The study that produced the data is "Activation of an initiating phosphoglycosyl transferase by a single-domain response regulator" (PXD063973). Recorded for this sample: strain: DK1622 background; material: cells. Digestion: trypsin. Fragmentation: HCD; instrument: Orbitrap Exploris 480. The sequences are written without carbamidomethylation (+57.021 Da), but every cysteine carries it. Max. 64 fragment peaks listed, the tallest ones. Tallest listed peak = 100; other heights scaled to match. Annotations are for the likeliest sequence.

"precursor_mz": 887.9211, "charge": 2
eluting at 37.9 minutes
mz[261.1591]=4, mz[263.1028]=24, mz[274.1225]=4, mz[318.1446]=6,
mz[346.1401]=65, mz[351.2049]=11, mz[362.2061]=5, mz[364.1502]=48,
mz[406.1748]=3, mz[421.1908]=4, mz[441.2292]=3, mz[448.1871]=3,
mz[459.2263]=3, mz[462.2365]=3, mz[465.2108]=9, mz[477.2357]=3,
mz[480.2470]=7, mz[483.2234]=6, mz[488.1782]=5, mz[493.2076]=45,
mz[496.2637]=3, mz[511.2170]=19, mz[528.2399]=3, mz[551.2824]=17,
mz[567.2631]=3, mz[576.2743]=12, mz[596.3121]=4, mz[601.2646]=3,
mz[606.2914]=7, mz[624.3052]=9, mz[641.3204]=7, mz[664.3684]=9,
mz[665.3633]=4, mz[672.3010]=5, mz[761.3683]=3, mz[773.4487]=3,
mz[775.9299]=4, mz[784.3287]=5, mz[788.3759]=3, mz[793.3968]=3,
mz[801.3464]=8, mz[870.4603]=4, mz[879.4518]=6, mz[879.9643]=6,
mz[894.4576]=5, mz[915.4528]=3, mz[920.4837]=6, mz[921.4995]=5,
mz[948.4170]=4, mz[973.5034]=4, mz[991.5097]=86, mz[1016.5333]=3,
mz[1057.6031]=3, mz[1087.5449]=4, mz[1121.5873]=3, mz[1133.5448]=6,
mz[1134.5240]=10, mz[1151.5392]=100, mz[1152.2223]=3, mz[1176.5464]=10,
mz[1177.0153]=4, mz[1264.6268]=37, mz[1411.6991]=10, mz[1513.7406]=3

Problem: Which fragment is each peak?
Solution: y3 +FGK (351.2049) | y4 +E (480.2470) | y5 +A (551.2824) | y6 +I (664.3684) | y8 +TE (894.4576) | y9 +P (991.5097) | y9++ (496.2637) | y10 +C (1151.5392) | y10++ (576.2743) | y11 +I (1264.6268) | y12 +F (1411.6991) | b2 +DF (263.1028) | b3 +T (364.1502) | b4 +F (511.2170) | b5 +I (624.3052) | b6 +C (784.3287) | y4-H2O (462.2365) | y9-H2O (973.5034) | y10-H2O (1133.5448) | y10-NH3 (1134.5240) | y10-H2O++ (567.2631) | b3-H2O (346.1401) | b4-H2O (493.2076) | b5-H2O (606.2914) | a4 (483.2234) | a5 (596.3121) | int(FI) (261.1591) | int(IC) (274.1225) | int(TFI) (362.2061) | int(FIC) (421.1908) | int(CPTE) (488.1782)

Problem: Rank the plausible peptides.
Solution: DFTFICPTEIAEFGK
P(correct): 99%

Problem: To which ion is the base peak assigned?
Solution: The peak at m/z 1151.5392 is assigned to y10, which represents the last 10 residues (CPTEIAEFGK), charge 1+.

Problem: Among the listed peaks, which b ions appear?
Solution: b2, b3, b4, b5 and b6.

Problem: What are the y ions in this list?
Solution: y3, y4, y5, y6, y8, y9, y10, y11 and y12.

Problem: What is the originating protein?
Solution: Alkyl hydroperoxide reductase C (ahpC, Q1DC07), residues 46 to 60.